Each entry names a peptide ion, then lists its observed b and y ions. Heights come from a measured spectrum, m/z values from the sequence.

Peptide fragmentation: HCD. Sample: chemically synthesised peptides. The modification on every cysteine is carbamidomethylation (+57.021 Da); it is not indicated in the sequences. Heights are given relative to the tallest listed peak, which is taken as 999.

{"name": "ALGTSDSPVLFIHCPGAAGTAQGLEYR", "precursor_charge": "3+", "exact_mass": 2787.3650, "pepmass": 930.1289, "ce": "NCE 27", "MZ": [175.119, 185.128, 242.150, 338.182, 343.198, 383.198, 430.230, 467.225, 533.270, 545.257, 568.788, 580.309, 632.289, 637.330, 645.826, 669.856, 725.841, 749.872, 765.389, 794.370, 798.398, 828.410, 836.426, 850.912, 862.427, 924.446, 937.474, 941.494, 980.989, 994.495, 1030.523, 1065.532, 1079.049, 1088.562, 1122.565, 1136.569, 1180.079, 1193.591, 1201.646, 1223.595, 1274.118, 1290.644, 1302.629, 1338.705, 1450.674, 1498.736, 1587.733, 1700.817, 1847.886], "ab": [60, 490, 210, 150, 180, 10, 40, 60, 10, 60, 20, 30, 70, 190, 140, 10, 120, 20, 120, 300, 10, 40, 140, 170, 10, 480, 90, 30, 270, 340, 70, 250, 999, 20, 549, 70, 360, 70, 10, 679, 160, 959, 869, 20, 330, 20, 250, 80, 40], "label": ["y1", "b2", "b3", "y2", "b4", "y6++", "b5", "y3", "y10++", "b6", "y11++", "y4", "b7", "y5", "y13++", "b13++", "y14++", "b14++", "y6", "y15++", "b15++", "b9", "y7", "y16++", "b17++", "y17++", "y8", "b10", "y18++", "y9", "y19++", "y10", "y20++", "b11", "y21++", "y11", "y22++", "y12", "b12", "y23++", "y24++", "y13", "y25++", "b13", "y14", "b14", "y15", "y16", "y17"]}

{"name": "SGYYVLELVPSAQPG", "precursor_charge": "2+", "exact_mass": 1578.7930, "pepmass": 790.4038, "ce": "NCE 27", "MZ": [173.092, 301.151, 308.124, 471.187, 556.273, 570.256, 655.341, 683.340, 768.425, 812.383, 897.468, 925.467, 1010.552, 1024.535, 1407.715], "ab": [999, 30, 70, 80, 430, 120, 160, 80, 20, 150, 50, 290, 20, 260, 40], "label": ["y2", "y3", "b3", "b4", "y6", "b5", "y7", "b6", "y8", "b7", "y9", "b8", "y10", "b9", "b13"]}

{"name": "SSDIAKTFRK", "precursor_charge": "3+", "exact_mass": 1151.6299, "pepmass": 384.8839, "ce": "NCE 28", "MZ": [147.113, 175.071, 276.169, 290.098, 303.214, 340.216, 375.735, 403.182, 432.277, 450.282, 489.790, 503.769, 533.306, 551.330, 679.425, 750.462, 863.546], "ab": [90, 220, 40, 90, 30, 100, 410, 20, 390, 130, 859, 30, 999, 669, 320, 460, 30], "label": ["y1", "b2", "y4++", "b3", "y2", "y5++", "y6++", "b4", "y7++", "y3", "y8++", "b9++", "y9++", "y4", "y5", "y6", "y7"]}

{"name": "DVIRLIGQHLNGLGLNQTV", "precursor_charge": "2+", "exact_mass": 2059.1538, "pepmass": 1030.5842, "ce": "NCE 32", "MZ": [110.071, 118.086, 215.103, 219.134, 347.193, 461.235, 484.288, 516.801, 573.343, 574.320, 583.320, 597.372, 630.365, 631.341, 658.875, 710.456, 715.417, 743.928, 744.425, 767.477, 800.470, 801.446, 857.492, 866.995, 895.536, 915.489, 921.521, 923.536, 972.045, 973.071, 1028.573, 1032.595, 1145.679, 1165.632, 1259.722, 1316.743, 1350.712, 1429.827, 1486.849, 1599.933], "ab": [60, 40, 60, 60, 100, 120, 200, 180, 180, 20, 40, 160, 260, 100, 619, 559, 420, 999, 460, 160, 519, 100, 779, 40, 539, 100, 659, 40, 200, 60, 40, 420, 380, 100, 300, 120, 80, 200, 40, 40], "label": ["immonium H", "y1", "b2", "y2", "y3", "y4", "b4", "b9++", "b10++", "y5", "y11++", "b5", "b11++", "y6", "b12++", "b6", "b13++", "b14++", "y7", "b7", "b15++", "y8", "b16++", "y16++", "b8", "y9", "b17++", "y17++", "b18++", "y18++", "y10", "b9", "b10", "y11", "b11", "b12", "y13", "b13", "b14", "b15"]}

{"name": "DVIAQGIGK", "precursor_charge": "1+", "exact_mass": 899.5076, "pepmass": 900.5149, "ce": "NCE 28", "MZ": [147.113, 204.134, 215.103, 317.218, 328.187, 374.240, 399.224, 502.298, 527.282, 573.336, 584.304, 686.420, 697.388, 754.409, 785.488], "ab": [20, 150, 200, 160, 470, 899, 400, 440, 140, 769, 999, 290, 240, 70, 120], "label": ["y1", "y2", "b2", "y3", "b3", "y4", "b4", "y5", "b5", "y6", "b6", "y7", "b7", "b8", "y8"]}

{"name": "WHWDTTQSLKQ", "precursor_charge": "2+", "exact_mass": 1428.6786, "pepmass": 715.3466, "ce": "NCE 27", "MZ": [147.076, 275.171, 324.146, 388.255, 475.287, 478.206, 510.225, 521.722, 603.346, 622.307, 625.252, 642.312, 704.394, 726.299, 805.441, 827.347, 920.468, 955.406, 1042.438, 1106.548, 1155.522, 1243.607, 1283.617], "ab": [160, 280, 999, 40, 80, 10, 190, 30, 30, 500, 60, 40, 50, 30, 100, 40, 190, 70, 100, 839, 210, 30, 60], "label": ["y1", "y2", "b2", "y3", "y4", "b7++", "b3", "b8++", "y5", "y10++", "b4", "b10++", "y6", "b5", "y7", "b6", "y8", "b7", "b8", "y9", "b9", "y10", "b10"]}

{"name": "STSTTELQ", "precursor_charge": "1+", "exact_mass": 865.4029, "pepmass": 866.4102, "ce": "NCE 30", "MZ": [147.076, 189.087, 260.160, 276.119, 377.167, 478.214, 490.251, 607.257, 720.341], "ab": [851, 407, 999, 166, 185, 314, 259, 555, 426], "label": ["y1", "b2", "y2", "b3", "b4", "b5", "y4", "b6", "b7"]}

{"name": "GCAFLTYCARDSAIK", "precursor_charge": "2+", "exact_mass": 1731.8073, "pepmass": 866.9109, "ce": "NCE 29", "MZ": [147.113, 218.059, 260.197, 289.096, 331.234, 418.266, 436.165, 533.293, 542.266, 549.249, 592.790, 649.332, 650.297, 689.394, 701.798, 722.866, 737.316, 758.385, 760.431, 813.360, 838.400, 920.462, 1083.525, 1184.573, 1200.529, 1297.657, 1315.556, 1402.588, 1444.725, 1473.625, 1515.762, 1586.709], "ab": [470, 320, 230, 939, 70, 270, 290, 40, 20, 110, 90, 130, 80, 90, 30, 220, 50, 250, 130, 20, 60, 340, 529, 999, 40, 460, 170, 50, 200, 240, 110, 180], "label": ["y1", "b2", "y2", "b3", "y3", "y4", "b4", "y5", "y9++", "b5", "y10++", "y11++", "b6", "y6", "b12++", "y12++", "b13++", "y13++", "y7", "b7", "y14++", "y8", "y9", "y10", "b10", "y11", "b11", "b12", "y12", "b13", "y13", "b14"]}

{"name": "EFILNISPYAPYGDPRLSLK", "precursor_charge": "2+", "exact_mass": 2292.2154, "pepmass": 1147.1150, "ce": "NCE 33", "MZ": [277.118, 390.202, 503.286, 573.319, 617.329, 713.467, 730.413, 738.896, 782.412, 817.445, 1145.631, 1216.668, 1379.732, 1476.785, 1563.817], "ab": [220, 180, 40, 20, 80, 999, 60, 10, 30, 20, 130, 30, 10, 130, 90], "label": ["b2", "b3", "b4", "y10++", "b5", "y6", "b6", "y13++", "y14++", "b7", "y10", "y11", "y12", "y13", "y14"]}

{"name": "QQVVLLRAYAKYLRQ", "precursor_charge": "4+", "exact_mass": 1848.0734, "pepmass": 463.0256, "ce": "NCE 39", "MZ": [147.076, 257.124, 290.166, 303.178, 354.214, 416.262, 465.614, 498.637, 506.782, 568.345, 579.325, 584.833, 641.375, 697.917, 707.420, 747.451, 778.457, 941.520, 1012.557], "ab": [70, 30, 20, 150, 40, 579, 30, 20, 10, 40, 999, 70, 330, 659, 160, 320, 100, 40, 50], "label": ["y1", "b2", "y4++", "y2", "y5++", "y3", "y11+++", "y12+++", "y8++", "b5", "y4", "y9++", "y10++", "y11++", "y5", "y12++", "y6", "y7", "y8"]}

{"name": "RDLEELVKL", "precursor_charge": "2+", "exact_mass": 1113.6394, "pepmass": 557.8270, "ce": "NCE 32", "MZ": [132.102, 260.197, 272.135, 359.265, 385.219, 472.349, 514.262, 643.305, 756.389, 855.457, 983.552], "ab": [10, 420, 20, 40, 10, 10, 50, 450, 699, 999, 40], "label": ["y1", "y2", "b2", "y3", "b3", "y4", "b4", "b5", "b6", "b7", "b8"]}